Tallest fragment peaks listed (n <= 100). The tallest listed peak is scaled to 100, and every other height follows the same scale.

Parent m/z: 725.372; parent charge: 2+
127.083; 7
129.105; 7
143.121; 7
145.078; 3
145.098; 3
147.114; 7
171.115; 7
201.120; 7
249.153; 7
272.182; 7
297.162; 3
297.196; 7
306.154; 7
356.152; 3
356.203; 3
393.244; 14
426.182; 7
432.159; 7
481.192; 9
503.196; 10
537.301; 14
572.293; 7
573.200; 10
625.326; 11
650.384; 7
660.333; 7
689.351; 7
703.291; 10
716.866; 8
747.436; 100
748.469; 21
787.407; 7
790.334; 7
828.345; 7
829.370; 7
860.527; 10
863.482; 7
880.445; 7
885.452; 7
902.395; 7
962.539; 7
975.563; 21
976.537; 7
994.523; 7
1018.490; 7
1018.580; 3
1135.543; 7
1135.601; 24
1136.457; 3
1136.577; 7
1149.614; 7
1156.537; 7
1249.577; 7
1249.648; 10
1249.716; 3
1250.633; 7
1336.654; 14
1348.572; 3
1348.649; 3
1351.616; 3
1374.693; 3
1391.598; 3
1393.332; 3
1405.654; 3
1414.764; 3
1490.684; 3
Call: ISNC[Carbamidomethyl]DLPLGSFVK
Confidence: high
Elemental formula: C64H104N16O20S; Calculated monoisotopic mass: 1448.7334 Da; Intensity explained: 46%; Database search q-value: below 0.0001; Residues the ladder does not order: G9-S10, F11-V12
Peak identities:
747.436,y(7)
1135.601,y(10)
975.563,y(9)
1336.654,y(12)
393.244,y(3)
537.301,y(5)
625.326,y(11)^2+
503.196,int(NC[Carbamidomethyl]DL)
573.200,b(5)-17
860.527,y(8)
1249.648,y(11)
716.866,precursor-17^2+
147.114,y(1)
201.120,b(2)
650.384,y(6)

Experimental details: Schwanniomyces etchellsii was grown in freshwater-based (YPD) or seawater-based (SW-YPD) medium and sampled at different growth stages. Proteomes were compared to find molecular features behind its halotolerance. Proteolysis was carried out with trypsin. Measured on TripleTOF 6600+.